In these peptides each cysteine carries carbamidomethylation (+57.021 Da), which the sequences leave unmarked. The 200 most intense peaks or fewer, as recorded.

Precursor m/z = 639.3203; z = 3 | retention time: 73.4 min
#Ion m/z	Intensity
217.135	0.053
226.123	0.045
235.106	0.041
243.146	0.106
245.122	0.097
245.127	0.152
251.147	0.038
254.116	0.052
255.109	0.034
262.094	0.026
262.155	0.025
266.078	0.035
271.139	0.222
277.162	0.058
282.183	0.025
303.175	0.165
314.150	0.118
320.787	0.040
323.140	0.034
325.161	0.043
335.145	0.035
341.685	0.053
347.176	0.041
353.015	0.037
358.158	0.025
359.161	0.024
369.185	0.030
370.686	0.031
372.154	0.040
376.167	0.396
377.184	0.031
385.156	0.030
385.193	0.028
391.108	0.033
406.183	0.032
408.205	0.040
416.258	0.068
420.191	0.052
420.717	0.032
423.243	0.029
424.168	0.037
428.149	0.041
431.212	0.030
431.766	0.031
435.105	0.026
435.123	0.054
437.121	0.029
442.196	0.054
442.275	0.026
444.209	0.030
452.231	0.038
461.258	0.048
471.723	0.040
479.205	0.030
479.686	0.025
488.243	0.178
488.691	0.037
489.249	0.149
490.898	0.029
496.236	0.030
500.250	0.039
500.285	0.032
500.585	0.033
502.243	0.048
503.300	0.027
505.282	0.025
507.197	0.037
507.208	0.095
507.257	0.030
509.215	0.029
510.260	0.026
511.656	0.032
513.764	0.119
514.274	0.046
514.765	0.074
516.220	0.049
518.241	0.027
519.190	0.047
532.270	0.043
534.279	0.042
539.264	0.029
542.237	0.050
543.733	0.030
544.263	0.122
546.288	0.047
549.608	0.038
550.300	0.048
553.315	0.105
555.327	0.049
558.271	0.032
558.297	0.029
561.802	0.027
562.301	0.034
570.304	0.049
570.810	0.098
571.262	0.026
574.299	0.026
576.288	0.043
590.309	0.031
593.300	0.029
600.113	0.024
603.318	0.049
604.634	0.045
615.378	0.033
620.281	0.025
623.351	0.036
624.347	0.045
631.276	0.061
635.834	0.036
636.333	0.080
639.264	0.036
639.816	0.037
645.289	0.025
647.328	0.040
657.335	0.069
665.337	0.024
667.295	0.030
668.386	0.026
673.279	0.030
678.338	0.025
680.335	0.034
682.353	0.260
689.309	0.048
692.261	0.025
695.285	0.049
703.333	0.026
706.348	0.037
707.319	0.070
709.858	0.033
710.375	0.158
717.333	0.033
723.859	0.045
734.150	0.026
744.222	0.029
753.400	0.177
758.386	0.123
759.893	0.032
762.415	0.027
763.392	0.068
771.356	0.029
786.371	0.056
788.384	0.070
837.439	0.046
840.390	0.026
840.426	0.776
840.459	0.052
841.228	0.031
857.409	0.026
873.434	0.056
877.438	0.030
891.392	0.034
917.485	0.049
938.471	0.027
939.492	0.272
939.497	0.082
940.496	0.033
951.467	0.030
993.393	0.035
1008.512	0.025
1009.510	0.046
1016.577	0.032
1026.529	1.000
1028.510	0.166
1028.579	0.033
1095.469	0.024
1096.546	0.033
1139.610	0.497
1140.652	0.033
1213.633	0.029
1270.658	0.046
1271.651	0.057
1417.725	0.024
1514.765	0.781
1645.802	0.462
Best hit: NGVMPFMLSVSAEHLQR (secure)
Elemental formula: C83H134N24O24S2 | Calculated mass: 1914.9444 Da | Precursor mass error: -2.8 ppm | Measured neutral mass: 1914.939 Da | Stretches of unproven order: N1-V3, Q16-R17
Fragment matches: 1026.529 y(9); 1514.765 y(13); 840.426 y(7); 1139.610 y(10); 1645.802 y(14); 376.167 internal MPF; 682.353 y(5); 271.139 b(3); 753.400 y(6); 303.175 y(2); 245.127 internal PF; 489.249 internal PFML; 513.764 y(9)^2; 243.146 a(3); 553.315 y(4); 507.208 internal MPFM; 939.497 y(8); 416.258 y(3); 277.162 y(4)^2; 1271.651 y(11) iso1; 341.685 y(5)^2; 254.116 b(3)-17; 570.304 y(10)^2; 1009.510 y(9)-17; 1270.658 y(11); 251.147 internal HL; 635.834 y(11)^2; 562.301 y(10)-17^2 iso1; 940.496 y(8) iso1; 420.717 y(7)^2; 385.156 b(4)-17; 561.802 y(10)-17^2; 1008.512 y(9)-18; 665.337 y(5)-17; 1417.725 y(12)

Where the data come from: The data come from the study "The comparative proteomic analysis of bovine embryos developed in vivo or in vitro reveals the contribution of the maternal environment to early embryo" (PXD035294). Sample: Bos taurus. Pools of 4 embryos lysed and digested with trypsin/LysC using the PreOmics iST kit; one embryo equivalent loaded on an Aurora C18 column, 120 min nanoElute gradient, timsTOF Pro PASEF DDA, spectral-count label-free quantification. Protease used: trypsin. What were the spectra measured on? timsTOF.